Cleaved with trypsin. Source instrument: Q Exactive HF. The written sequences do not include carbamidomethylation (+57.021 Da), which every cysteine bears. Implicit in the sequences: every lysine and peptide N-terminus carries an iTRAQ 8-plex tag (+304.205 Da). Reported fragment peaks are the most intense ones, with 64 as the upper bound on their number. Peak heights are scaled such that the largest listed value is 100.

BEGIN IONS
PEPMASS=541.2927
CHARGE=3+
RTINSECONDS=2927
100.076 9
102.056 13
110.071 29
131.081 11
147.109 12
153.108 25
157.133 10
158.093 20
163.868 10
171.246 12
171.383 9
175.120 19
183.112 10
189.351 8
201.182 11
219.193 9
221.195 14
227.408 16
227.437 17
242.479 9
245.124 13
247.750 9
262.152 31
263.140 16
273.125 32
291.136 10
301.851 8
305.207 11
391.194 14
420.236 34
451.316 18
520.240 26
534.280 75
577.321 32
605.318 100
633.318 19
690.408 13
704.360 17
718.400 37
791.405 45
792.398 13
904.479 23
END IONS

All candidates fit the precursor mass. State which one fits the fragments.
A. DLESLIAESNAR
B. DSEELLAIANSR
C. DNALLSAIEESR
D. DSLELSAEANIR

C; DNALLSAIEESR. Matched b and y ions: 2 for A, 3 for B, 12 for C and 2 for D.

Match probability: 0.99
Peak identities:
175.120 → y1
262.152 → y2
391.194 → y3
520.240 → y4
633.318 → y5
704.360 → y6
791.405 → y7
904.479 → y8
420.236 → b1
534.280 → b2
605.318 → b3
718.400 → b4
158.093 → y1-NH3
245.124 → y2-NH3
577.321 → a3
690.408 → a4
102.056 → immonium E